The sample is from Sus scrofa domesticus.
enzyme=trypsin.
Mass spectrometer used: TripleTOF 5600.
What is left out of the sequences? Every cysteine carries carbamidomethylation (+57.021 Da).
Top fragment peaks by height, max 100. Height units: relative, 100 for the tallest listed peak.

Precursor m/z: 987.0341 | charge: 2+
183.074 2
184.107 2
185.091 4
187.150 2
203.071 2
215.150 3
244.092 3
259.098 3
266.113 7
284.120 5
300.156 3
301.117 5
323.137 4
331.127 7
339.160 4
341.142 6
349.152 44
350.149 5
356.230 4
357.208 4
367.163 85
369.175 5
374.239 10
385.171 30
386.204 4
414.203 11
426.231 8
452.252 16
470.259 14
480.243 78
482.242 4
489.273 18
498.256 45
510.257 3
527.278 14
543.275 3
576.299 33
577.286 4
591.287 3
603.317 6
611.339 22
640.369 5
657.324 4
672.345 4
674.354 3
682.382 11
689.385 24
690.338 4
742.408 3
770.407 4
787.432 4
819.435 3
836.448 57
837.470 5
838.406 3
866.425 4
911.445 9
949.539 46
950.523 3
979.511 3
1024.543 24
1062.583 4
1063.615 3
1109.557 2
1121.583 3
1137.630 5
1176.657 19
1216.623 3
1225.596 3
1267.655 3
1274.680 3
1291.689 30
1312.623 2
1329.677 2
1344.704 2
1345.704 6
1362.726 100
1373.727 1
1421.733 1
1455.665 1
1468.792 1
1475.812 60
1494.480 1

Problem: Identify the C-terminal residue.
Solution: Lysine, i.e. K.

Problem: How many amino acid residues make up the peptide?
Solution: A total of 18 residues.

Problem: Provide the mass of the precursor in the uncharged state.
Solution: Neutral mass = 2 × (m/z − 1.00728) = 1972.054 Da.

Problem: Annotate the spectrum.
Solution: y3 at 374.239; y4 at 489.273; y5 at 576.299; y6 at 689.385; y7 at 836.448; y8 at 949.539; y10 at 1176.657; y11 at 1291.689; y12 at 1362.726; y13 at 1475.812; b2 at 183.074; b3 at 284.120; b4 at 385.171; b5 at 498.256; b6 at 611.339; b7 at 682.382; b9 at 911.445; b10 at 1024.543; b11 at 1137.630; y3-H2O at 356.230; y3-NH3 at 357.208; y6-NH3 at 672.345; y7-NH3 at 819.435; y11-NH3 at 1274.680; y12-H2O at 1344.704; y12-NH3 at 1345.704; b3-H2O at 266.113; b4-H2O at 367.163; b5-H2O at 480.243; b12-NH3 at 1267.655; a5 at 470.259; int DQ at 244.092; int IAD at 300.156; int SDQ at 331.127

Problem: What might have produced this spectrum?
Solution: (-17.03)-QATTIIADNIIFLSDQVK, probability 99%

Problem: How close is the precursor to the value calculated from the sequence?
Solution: Referenced to the computed m/z of 987.0331, the error is +1.0 ppm.